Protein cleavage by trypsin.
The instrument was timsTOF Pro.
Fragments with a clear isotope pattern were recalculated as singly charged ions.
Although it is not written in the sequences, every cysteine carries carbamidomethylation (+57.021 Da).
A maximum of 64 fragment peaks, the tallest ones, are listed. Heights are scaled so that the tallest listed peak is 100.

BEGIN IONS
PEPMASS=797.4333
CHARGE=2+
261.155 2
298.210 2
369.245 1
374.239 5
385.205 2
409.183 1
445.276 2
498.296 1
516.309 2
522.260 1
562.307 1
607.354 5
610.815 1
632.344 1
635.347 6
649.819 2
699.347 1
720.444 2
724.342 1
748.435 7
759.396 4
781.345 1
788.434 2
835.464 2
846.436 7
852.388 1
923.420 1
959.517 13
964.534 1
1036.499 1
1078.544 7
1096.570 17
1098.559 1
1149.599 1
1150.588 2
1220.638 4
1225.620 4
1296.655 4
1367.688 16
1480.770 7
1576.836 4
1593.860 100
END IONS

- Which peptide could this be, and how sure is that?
  ILAAEHLSQDAALGGK
Reliability: confident, 99%

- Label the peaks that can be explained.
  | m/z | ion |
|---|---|
| 1593.860 | prec |
| 1096.570 | y11 |
| 1367.688 | y14 |
| 959.517 | y10 |
| 1078.544 | b10 |
| 748.435 | b7 |
| 846.436 | y9 |
| 1480.770 | y15 |
| 635.347 | b6 |
| 607.354 | a6 |
| 374.239 | y4 |
| 759.396 | y8 |
| 1225.620 | y12 |
| 1296.655 | y13 |
| 1220.638 | b12 |
| 516.309 | y6 |
| 298.210 | b3 |
| 835.464 | b8 |
| 445.276 | y5 |
| 261.155 | y3 |
| 788.434 | prec-H2O^2 |
| 385.205 | internal LAAE |
| 610.815 | b12^2 |
| 1149.599 | b11 |
| 498.296 | b5 |
| 369.245 | b4 |
| 409.183 | internal AAEH |

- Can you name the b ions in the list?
  b3, b4, b5, b6, b7, b8, b10, b11 and b12.

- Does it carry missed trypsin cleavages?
  It has none.

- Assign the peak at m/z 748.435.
  The signal at m/z 748.435 corresponds to b7, namely the first 7 residues (ILAAEHL), charge 1+.

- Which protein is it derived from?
  Sterol-4-alpha-carboxylate 3-dehydrogenase, decarboxylating (Nsdhl, Q9R1J0), residues 237 to 252.